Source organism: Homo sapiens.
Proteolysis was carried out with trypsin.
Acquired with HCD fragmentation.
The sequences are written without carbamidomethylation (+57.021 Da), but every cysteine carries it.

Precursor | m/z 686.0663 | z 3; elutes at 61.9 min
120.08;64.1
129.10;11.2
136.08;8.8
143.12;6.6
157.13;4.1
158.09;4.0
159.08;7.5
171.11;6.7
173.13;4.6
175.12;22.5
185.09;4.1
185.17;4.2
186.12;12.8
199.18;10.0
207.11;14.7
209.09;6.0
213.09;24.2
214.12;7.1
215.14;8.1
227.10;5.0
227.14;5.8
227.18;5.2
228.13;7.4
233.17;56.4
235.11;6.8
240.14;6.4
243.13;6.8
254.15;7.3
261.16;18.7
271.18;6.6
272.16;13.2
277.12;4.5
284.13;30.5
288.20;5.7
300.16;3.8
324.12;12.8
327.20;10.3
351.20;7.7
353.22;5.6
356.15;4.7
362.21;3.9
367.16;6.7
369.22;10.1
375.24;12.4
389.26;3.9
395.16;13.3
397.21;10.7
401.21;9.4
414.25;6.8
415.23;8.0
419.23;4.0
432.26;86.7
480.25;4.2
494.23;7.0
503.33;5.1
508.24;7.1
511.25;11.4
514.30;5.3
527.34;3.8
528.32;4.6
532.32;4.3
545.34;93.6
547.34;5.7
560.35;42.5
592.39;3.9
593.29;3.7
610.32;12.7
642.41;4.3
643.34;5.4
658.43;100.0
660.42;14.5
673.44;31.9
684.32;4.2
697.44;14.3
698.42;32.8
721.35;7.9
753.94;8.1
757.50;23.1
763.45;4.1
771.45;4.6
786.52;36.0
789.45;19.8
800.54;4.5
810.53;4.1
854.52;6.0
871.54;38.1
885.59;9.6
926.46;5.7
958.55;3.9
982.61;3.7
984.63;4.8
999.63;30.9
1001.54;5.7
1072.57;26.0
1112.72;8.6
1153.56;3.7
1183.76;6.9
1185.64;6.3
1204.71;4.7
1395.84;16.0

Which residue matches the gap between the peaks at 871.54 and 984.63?
The gap equals 113.09 and corresponds to leucine or isoleucine (L/I), which has a residue mass of 113.08.

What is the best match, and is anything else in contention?
KFLTGLEPDAINVLIGSIR
Probability: 99%

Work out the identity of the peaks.
120.08 (imm. F) | 143.12 (internal-GL-CO) | 158.09 (y1-NH3) | 159.08 (internal-TG) | 171.11 (internal-GL) | 175.12 (y1) | 185.09 (internal-PD-CO) | 186.12 (b3-H2O(2+)) | 199.18 (internal-LI-CO) | 209.09 (internal-EP-H2O) | 213.09 (internal-PD) | 214.12 (internal-NV) | 215.14 (internal-LT) | 227.10 (internal-EP) | 227.18 (internal-LI) | 228.13 (internal-IN) | 233.17 (internal-FL-CO) | 243.13 (internal-LE) | 254.15 (internal-LTG-H2O) | 261.16 (internal-FL) | 271.18 (y2-NH3) | 272.16 (internal-LTG) | 284.13 (internal-PDA) | 288.20 (y2) | 300.16 (internal-GLE) | 327.20 (internal-INV) | 362.21 (internal-FLT) | 375.24 (y3) | 389.26 (b3) | 397.21 (internal-GLEP) | 401.21 (internal-TGLE) | 414.25 (y4-H2O) | 415.23 (y4-NH3) | 419.23 (internal-FLTG) | 432.26 (y4) | 511.25 (internal-PDAIN) | 527.34 (y5-H2O) | 528.32 (y5-NH3) | 545.34 (y5) | 610.32 (internal-PDAINV) | 658.43 (y6) | 660.42 (b6) | 757.50 (y7) | 771.45 (b7-H2O) | 789.45 (b7) | 854.52 (y8-NH3) | 871.54 (y8) | 984.63 (y9) | 1001.54 (b9) | 1072.57 (b10) | 1185.64 (b11)

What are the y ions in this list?
y1, y2, y3, y4, y5, y6, y7, y8 and y9.

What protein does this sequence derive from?
Histone-lysine N-methyltransferase 2B (KMT2B, Q9UMN6), residues 1718 to 1736.

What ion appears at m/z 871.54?
m/z 871.54 is assigned as y8, that is, the last 8 residues (NVLIGSIR), charge 1+.

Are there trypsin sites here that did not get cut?
1 skipped, after K1.